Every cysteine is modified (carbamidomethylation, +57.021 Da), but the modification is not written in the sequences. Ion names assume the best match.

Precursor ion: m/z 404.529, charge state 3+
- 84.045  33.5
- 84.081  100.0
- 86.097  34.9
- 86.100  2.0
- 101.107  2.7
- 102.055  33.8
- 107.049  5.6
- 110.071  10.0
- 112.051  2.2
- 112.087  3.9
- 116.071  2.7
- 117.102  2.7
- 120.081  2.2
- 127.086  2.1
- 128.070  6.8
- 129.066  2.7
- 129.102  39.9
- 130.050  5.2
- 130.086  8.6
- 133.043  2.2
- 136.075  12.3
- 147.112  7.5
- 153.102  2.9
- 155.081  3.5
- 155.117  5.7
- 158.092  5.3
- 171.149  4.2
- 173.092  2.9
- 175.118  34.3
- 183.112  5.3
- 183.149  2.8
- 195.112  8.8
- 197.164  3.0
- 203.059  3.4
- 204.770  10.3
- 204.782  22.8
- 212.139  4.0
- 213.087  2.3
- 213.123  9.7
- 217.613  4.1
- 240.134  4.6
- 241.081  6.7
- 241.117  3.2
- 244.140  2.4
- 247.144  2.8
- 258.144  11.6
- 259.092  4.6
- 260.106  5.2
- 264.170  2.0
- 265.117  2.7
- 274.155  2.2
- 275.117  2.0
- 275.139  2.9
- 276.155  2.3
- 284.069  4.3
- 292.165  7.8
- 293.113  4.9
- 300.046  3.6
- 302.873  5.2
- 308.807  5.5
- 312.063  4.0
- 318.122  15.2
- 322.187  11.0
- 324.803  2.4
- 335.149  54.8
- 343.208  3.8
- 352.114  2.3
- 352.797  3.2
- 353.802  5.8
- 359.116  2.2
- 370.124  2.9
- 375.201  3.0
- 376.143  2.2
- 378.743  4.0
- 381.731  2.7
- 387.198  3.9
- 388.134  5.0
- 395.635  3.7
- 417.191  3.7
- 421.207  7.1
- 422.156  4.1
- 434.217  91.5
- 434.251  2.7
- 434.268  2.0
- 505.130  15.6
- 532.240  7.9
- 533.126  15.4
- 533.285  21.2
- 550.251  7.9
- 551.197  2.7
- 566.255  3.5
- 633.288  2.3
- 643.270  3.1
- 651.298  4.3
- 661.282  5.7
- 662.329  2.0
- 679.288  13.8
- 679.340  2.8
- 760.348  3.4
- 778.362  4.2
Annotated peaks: 175.12: y1 +R; 335.15: y2 +C; 434.22: y3 +V; 217.61: y3++; 533.29: y4 +V; 662.33: y5 +E; 292.17: b2 +KY; 421.21: b3 +E; 550.25: b4 +E; 679.29: b5 +E; 778.36: b6 +V; 158.09: y1-NH3; 318.12: y2-NH3; 417.19: y3-NH3; 274.16: b2-H2O; 275.14: b2-NH3; 532.24: b4-H2O; 661.28: b5-H2O; 760.35: b6-H2O; 101.11: a1; 264.17: a2; 651.30: a5; 370.12: int(EEE-H2O); 388.13: int(EEE); 422.16: int(YEE); 551.20: int(YEEE); 84.05: E-H2O immonium; 84.08: K-NH3 immonium; 102.06: E immonium; 112.09: R-NH3 immonium; 133.04: C(cam) immonium; 136.08: Y immonium
Suggested sequence: KYEEEVVCR (0.99)
Modified residues: only the fixed ones | Elemental formula: C51H82N14O18S | Theoretical neutral mass: 1210.5652 Da | Matched intensity: 56% | Bonds covered: 7 of 8 | Order taken from the database: K1-Y2

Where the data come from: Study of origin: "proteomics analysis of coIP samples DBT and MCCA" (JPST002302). Biological source: Mus musculus. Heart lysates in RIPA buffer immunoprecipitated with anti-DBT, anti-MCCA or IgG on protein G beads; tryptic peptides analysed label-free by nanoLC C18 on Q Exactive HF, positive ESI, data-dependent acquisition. Experimental condition: genotype: wild type; treatment: IgG control pull-down. The proteins were cleaved with trypsin. For these spectra the fragmentation method was HCD.